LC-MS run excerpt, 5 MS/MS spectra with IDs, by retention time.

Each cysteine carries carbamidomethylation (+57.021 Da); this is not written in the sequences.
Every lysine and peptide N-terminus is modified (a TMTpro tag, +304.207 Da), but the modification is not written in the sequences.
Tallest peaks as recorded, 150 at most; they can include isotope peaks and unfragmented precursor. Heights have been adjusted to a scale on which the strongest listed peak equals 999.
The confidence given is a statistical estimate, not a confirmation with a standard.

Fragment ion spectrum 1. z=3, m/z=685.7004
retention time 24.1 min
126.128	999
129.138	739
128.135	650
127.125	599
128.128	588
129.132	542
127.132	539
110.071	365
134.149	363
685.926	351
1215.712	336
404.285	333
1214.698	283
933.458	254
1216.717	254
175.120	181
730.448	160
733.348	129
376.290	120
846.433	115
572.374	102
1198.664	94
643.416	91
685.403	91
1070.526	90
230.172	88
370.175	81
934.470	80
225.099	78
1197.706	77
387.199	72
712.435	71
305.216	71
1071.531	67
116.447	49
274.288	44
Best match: VPAASPSAHSISASTPDR
Confidence in the match: confident
PTMs: only the fixed ones | Chemical formula: C81[13C]7H144N24[15N]2O30 | Error: +3.7 ppm | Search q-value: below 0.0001 | Taxon: Mus musculus | Residues the ladder does not order: P2-A3, P6-A8, S12-T15, P16-D17
Assignments: 126.128 reporter ion, 129.138 reporter ion, 128.135 reporter ion, 127.125 reporter ion, 128.128 reporter ion, 129.132 reporter ion, 127.132 reporter ion, 110.071 immonium H, 134.149 reporter ion, 404.285 b1, 933.458 y9, 175.120 y1, 730.448 b5, 733.348 y7, 376.290 a1, 846.433 y8, 572.374 b3, 643.416 b4, 1070.526 y10, 370.175 y3-NH3, 225.099 internal HS, 387.199 y3, 712.435 b5-H2O, 305.216 whole tag, 1071.531 y10 isotope

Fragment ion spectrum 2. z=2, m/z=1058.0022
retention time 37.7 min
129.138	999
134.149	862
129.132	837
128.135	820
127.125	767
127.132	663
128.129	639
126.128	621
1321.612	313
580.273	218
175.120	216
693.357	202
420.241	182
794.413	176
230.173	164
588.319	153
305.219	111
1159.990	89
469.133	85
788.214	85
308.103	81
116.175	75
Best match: DCLTPMGMTSENVAER
Confidence in the match: fairly confident
PTMs: only the fixed ones | Chemical formula: C79[13C]7H144N22[15N]2O31S3 | Error: +6.2 ppm | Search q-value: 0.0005 | Taxon: Mus musculus | Residues the ladder does not order: P5-E11, N12-E15
Assignments: 129.138 reporter ion, 134.149 reporter ion, 129.132 reporter ion, 128.135 reporter ion, 127.125 reporter ion, 127.132 reporter ion, 128.129 reporter ion, 126.128 reporter ion, 1321.612 y12, 580.273 b2, 175.120 y1, 693.357 b3, 420.241 b1, 794.413 b4, 588.319 y5

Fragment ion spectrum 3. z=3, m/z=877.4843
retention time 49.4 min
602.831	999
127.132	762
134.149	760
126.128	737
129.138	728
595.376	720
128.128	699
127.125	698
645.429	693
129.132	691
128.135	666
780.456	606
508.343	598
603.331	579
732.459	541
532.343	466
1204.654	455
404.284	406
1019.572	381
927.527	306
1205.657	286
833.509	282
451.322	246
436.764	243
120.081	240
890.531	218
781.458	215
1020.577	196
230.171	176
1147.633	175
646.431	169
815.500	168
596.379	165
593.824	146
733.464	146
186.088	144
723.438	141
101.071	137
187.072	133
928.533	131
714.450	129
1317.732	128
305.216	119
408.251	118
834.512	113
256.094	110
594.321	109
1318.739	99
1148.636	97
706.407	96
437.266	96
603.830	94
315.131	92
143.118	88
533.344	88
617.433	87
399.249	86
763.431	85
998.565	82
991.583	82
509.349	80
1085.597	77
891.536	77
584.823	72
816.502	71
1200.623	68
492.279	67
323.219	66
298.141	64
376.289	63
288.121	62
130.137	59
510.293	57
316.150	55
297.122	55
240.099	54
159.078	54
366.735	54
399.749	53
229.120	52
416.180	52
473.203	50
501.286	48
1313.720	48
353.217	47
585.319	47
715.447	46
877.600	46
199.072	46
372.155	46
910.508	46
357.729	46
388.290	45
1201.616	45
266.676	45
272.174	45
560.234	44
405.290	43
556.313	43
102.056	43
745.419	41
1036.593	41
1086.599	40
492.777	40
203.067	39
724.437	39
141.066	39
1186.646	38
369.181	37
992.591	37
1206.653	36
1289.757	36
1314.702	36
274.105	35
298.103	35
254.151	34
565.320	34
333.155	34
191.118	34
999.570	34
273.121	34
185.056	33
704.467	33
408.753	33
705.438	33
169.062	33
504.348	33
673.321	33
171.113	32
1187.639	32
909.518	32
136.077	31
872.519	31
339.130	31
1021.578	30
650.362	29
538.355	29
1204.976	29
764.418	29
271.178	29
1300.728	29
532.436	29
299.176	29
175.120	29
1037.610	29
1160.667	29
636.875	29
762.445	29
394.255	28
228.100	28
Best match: VQLSTGEQGIIDSAFGQSGK
Confidence in the match: confident
PTMs: only the fixed ones | Chemical formula: C102[13C]14H190N26[15N]4O38 | Error: +3.9 ppm | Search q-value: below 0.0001 | Taxon: Mus musculus | Residues the ladder does not order: none
Assignments: 127.132 reporter ion, 134.149 reporter ion, 126.128 reporter ion, 129.138 reporter ion, 595.376 y3, 128.128 reporter ion, 127.125 reporter ion, 645.429 b3, 129.132 reporter ion, 128.135 reporter ion, 780.456 y5, 508.343 y2, 732.459 b4, 532.343 b2, 1204.654 b9, 404.284 b1, 1019.572 b7, 927.527 y6, 1205.657 b9 isotope, 833.509 b5, 451.322 y1, 120.081 immonium F, 890.531 b6, 781.458 y5 isotope, 1020.577 b7 isotope, 1147.633 b8, 646.431 b3 isotope, 815.500 b5-H2O, 596.379 y3 isotope, 733.464 b4 isotope, 186.088 internal QG, 723.438 y4, 101.071 immonium Q, 187.072 internal GE, 928.533 y6 isotope, 714.450 b4-H2O, 1317.732 b10, 305.216 whole tag, 834.512 b5 isotope, 256.094 internal DSA-H2O, 1318.739 b10 isotope, 1148.636 b8 isotope, 706.407 y4-NH3, 315.131 internal GEQ, 143.118 internal GI-CO, 533.344 b2 isotope, 617.433 a3, 763.431 y5-NH3, 998.565 y7, 991.583 a7, 509.349 y2 isotope, 1085.597 y8, 891.536 b6 isotope, 816.502 b5-H2O isotope, 1200.623 y9, 298.141 internal IDS-H2O, 376.289 a1, 288.121 internal TGE, 130.137 reporter ion, 316.150 internal IDS, 297.122 internal GEQ-H2O, 159.078 internal TG, 229.120 internal ID, 416.180 internal TGEQ, 1313.720 y10, 353.217 y4-H2O++, 372.155 internal GEQG, 405.290 b1 isotope, 102.056 immonium E, 1086.599 y8 isotope, 203.067 internal DS, 724.437 y4 isotope, 141.066 internal TG-H2O, 1186.646 b9-H2O, 992.591 a7 isotope, 1206.653 b9 2nd isotope, 274.105 internal DSA, 333.155 internal FGQ, 999.570 y7 isotope, 273.121 internal GQS, 185.056 internal DS-H2O, 704.467 a4, 169.062 internal GE-H2O, 504.348 a2, 171.113 internal GI, 1187.639 b9-H2O isotope, 909.518 y6-H2O, 872.519 b6-H2O, 1021.578 b7 2nd isotope, 762.445 y5-H2O

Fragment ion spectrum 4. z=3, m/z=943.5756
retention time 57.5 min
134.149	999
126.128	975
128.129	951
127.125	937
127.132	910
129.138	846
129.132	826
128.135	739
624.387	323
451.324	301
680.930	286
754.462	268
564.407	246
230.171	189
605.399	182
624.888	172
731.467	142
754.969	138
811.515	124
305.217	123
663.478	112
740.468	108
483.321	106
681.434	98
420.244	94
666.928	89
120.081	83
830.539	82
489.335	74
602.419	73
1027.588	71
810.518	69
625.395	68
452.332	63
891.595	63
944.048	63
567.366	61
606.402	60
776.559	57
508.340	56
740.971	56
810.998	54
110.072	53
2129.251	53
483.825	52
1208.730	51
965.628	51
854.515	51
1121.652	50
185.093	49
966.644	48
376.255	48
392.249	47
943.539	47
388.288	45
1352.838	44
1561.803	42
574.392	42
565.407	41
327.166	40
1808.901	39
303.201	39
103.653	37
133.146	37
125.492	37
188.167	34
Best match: DLKPANIFISTEDLVLK
Confidence in the match: confident
PTMs: only the fixed ones | Chemical formula: C112[13C]21H221N23[15N]6O36 | Error: +6.0 ppm | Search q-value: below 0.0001 | Taxon: Mus musculus | Residues the ladder does not order: L2-K3, P4-A5, T11-E12
Assignments: 134.149 reporter ion, 126.128 reporter ion, 128.129 reporter ion, 127.125 reporter ion, 127.132 reporter ion, 129.138 reporter ion, 129.132 reporter ion, 128.135 reporter ion, 624.387 b6++, 451.324 y1, 680.930 b7++, 754.462 b8++, 564.407 y2, 624.888 b6++ isotope, 754.969 b8++ isotope, 305.217 whole tag, 663.478 y3, 483.321 b3++, 681.434 b7++ isotope, 420.244 b1, 120.081 immonium F, 625.395 b6++ 2nd isotope, 452.332 y1 isotope, 891.595 y5, 567.366 b5++, 776.559 y4, 810.998 b9++, 483.825 b3++ isotope, 1208.730 y8, 965.628 b3, 854.515 b10++, 392.249 a1, 565.407 y2 isotope, 133.146 reporter ion

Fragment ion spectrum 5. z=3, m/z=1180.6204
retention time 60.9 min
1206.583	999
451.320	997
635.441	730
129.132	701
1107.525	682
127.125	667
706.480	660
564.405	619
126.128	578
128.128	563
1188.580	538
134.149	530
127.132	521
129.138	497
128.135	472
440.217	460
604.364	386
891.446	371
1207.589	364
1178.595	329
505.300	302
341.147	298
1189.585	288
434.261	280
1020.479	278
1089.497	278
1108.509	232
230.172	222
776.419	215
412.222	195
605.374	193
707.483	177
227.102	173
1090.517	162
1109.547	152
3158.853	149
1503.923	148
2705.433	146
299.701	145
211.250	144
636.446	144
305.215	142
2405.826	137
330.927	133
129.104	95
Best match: EAVGDDESVPENVLNFDDLTADALAALK
Confidence in the match: fairly confident
PTMs: only the fixed ones | Chemical formula: C142[13C]14H249N33[15N]4O55 | Error: +6.2 ppm | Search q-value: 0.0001 | Taxon: Mus musculus | Residues the ladder does not order: G4-D5, P10-L24
Assignments: 1206.583 b9, 451.320 y1, 635.441 y3, 129.132 reporter ion, 1107.525 b8, 127.125 reporter ion, 706.480 y4, 564.405 y2, 126.128 reporter ion, 128.128 reporter ion, 1188.580 b9-H2O, 134.149 reporter ion, 127.132 reporter ion, 129.138 reporter ion, 128.135 reporter ion, 440.217 internal VPEN, 604.364 b3, 891.446 b6, 1207.589 b9 isotope, 1178.595 a9, 505.300 b2, 341.147 internal PEN, 1189.585 b9-H2O isotope, 434.261 b1, 1020.479 b7, 1089.497 b8-H2O, 776.419 b5, 707.483 y4 isotope, 227.102 internal PE, 636.446 y3 isotope, 305.215 whole tag

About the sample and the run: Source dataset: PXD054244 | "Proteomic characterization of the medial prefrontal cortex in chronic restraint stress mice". Sample species: Mus musculus. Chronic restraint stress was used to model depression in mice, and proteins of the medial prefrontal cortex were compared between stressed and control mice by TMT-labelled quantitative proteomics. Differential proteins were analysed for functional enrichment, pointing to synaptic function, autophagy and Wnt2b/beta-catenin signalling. Conditions of this sample: material: medial prefrontal cortex. The peptides result from digestion with trypsin. The data come from Orbitrap Fusion Lumos.